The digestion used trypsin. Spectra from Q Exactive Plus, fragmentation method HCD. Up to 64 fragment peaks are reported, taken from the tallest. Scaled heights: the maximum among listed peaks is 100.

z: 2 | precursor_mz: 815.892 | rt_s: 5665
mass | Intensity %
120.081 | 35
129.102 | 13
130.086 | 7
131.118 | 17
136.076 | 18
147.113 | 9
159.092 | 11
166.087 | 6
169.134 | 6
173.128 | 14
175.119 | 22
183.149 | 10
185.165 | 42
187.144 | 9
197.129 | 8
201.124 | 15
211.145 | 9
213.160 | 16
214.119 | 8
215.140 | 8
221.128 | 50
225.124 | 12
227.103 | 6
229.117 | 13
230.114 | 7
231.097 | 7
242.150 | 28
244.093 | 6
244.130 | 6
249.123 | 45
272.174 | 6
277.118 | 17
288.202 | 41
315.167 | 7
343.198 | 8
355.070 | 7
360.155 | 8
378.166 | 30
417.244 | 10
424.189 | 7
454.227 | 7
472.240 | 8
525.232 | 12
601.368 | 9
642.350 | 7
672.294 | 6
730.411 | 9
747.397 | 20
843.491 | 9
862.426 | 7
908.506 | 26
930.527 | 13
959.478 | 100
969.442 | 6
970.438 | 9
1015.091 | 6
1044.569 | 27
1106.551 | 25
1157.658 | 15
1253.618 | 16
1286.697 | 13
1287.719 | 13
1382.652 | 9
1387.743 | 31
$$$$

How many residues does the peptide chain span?
It contains 14 residues.

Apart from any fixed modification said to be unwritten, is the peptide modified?
None.

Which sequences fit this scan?
TFEFFPDSTVGDLR
Certainty: 0.99

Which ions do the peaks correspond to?
120.081 is imm F, 173.128 is TV-CO internal, 175.119 is y1, 201.124 is TV internal, 221.128 is a2, 229.117 is DL internal, 249.123 is b2, 277.118 is FE internal, 288.202 is y2, 360.155 is b3-H2O, 378.166 is b3, 424.189 is FEF internal, 525.232 is b4, 642.350 is y6-H2O, 672.294 is b5, 747.397 is y7, 862.426 is y8, 959.478 is y9, 1106.551 is y10, 1253.618 is y11, 1382.652 is y12

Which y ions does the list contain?
y1, y2, y7, y8, y9, y10, y11 and y12.

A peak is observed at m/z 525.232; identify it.
m/z 525.232 represents b4, namely the first 4 residues (TFEF), charge 1+.